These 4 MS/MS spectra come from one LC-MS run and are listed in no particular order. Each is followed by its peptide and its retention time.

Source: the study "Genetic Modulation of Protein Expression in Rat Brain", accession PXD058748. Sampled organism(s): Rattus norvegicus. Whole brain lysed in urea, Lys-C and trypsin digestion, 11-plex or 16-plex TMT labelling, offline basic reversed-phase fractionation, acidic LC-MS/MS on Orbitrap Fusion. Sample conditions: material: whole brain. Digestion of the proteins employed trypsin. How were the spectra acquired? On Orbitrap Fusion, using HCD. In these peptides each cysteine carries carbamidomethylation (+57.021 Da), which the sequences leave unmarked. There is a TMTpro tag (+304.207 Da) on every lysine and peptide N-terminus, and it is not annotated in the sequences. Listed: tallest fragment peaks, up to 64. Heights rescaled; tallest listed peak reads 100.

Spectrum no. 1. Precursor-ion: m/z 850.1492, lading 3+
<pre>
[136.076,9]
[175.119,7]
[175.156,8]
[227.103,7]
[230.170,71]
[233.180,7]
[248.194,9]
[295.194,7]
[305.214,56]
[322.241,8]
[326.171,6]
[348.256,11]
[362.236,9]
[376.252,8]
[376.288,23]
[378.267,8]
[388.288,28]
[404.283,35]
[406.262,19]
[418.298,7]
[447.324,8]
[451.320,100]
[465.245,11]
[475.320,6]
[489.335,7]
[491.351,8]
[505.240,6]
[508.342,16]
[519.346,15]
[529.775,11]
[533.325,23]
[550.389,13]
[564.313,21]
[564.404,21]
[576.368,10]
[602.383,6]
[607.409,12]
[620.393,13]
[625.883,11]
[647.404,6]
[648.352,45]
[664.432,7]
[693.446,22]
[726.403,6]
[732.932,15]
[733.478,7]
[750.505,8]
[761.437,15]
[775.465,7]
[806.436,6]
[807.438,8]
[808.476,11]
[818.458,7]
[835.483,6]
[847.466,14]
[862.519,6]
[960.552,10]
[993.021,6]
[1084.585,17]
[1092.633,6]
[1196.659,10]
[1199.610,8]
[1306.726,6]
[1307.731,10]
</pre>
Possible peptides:
* VEDLGKVDFEDEIK: 0.99
Interpreted peaks: y1 at 451.320, y2 at 564.404, y3 at 693.446, y4 at 808.476, y6 at 1084.585, y7 at 1199.610, b1 at 404.283, b2 at 533.325, b3 at 648.352, b4 at 761.437, b5 at 818.458, b6^2 at 625.883, b8^2 at 732.932, b12^2 at 993.021, a1 at 376.288, int. KVD at 647.404, whole tag at 305.214
Elution time: 70.1 minutes

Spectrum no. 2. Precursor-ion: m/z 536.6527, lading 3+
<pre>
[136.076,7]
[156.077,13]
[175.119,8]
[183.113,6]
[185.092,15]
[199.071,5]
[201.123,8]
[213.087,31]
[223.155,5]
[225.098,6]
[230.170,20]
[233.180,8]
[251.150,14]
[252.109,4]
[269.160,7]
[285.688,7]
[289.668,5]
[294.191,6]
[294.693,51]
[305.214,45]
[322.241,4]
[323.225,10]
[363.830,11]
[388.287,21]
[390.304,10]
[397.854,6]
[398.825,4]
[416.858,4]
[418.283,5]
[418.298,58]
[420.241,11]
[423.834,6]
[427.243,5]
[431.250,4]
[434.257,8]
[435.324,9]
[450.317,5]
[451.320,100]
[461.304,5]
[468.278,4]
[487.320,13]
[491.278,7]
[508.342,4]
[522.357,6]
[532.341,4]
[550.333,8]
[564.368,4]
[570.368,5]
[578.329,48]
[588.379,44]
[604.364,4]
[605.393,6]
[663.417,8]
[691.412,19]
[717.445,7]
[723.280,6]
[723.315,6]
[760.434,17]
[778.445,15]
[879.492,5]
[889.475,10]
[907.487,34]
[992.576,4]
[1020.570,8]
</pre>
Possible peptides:
* LCLSEIHK: 0.99
Interpreted peaks: y1 at 451.320, y2 at 588.379, y2^2 at 294.693, b1 at 418.298, b2 at 578.329, b3 at 691.412, b4 at 778.445, b5 at 907.487, b6 at 1020.570, y2-H2O at 570.368, b4-H2O at 760.434, b5-H2O at 889.475, a1 at 390.304, a2 at 550.333, a3 at 663.417, a5 at 879.492, a6 at 992.576, int. LS-H2O at 183.113, int. LS at 201.123, int. IH-CO at 223.155, int. IH at 251.150, whole tag at 305.214
Elution time: 48.2 minutes

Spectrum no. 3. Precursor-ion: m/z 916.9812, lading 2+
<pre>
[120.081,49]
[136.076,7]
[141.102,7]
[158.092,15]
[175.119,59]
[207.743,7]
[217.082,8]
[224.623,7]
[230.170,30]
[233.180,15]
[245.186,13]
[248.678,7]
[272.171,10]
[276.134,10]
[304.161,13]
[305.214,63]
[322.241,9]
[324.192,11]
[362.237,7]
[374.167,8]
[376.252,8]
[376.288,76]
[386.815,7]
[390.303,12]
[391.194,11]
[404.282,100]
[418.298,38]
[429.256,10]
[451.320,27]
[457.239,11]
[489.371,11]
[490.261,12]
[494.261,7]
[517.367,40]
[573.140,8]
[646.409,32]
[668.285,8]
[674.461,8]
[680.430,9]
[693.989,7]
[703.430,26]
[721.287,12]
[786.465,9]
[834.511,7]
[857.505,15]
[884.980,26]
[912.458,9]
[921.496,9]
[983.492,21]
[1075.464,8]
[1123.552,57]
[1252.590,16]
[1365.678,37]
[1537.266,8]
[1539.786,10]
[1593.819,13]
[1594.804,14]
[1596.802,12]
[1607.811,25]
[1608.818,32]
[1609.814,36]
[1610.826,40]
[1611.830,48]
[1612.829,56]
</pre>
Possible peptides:
* VLEGM[Oxidation]AFAGFVSER: 0.99
Interpreted peaks: y1 at 175.119, y2 at 304.161, y3 at 391.194, y4 at 490.261, y8 at 912.458, y9 at 983.492, b1 at 404.282, b2 at 517.367, b3 at 646.409, b4 at 703.430, b6 at 921.496, y1-NH3 at 158.092, y3-NH3 at 374.167, y11-CH4SO at 1123.552, y12-CH4SO at 1252.590, y13-CH4SO at 1365.678, b5-CH4SO at 786.465, b6-CH4SO at 857.505, a1 at 376.288, a2 at 489.371, precursor-CH4SO^2 at 884.980, int. FAG at 276.134, immonium F at 120.081, whole tag at 305.214
Elution time: 71.0 minutes

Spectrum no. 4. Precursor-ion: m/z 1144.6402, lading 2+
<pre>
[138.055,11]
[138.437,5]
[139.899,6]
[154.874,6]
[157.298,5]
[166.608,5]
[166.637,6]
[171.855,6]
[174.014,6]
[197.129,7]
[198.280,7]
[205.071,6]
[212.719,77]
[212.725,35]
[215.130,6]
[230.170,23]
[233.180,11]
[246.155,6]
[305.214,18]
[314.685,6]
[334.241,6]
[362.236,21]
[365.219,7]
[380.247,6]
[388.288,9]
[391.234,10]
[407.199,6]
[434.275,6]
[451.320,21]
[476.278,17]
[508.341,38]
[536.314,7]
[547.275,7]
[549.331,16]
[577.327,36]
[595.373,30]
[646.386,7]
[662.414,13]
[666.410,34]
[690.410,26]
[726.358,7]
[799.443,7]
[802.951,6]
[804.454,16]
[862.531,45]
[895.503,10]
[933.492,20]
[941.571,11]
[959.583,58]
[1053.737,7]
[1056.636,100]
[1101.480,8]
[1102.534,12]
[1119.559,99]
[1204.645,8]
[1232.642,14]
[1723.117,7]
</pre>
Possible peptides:
* GNTINEADIPPPVASGK: 0.99
Interpreted peaks: y1 at 451.320, y2 at 508.341, y3 at 595.373, y4 at 666.410, y6 at 862.531, y7 at 959.583, y8 at 1056.636, b1 at 362.236, b2 at 476.278, b3 at 577.327, b4 at 690.410, b5 at 804.454, b6 at 933.492, b8 at 1119.559, b9 at 1232.642, y7-H2O at 941.571, b8-NH3 at 1102.534, a1 at 334.241, a3 at 549.331, a4 at 662.414, a9 at 1204.645, int. PV at 197.129, int. PPVA at 365.219, int. PPPV at 391.234, whole tag at 305.214
Elution time: 51.0 minutes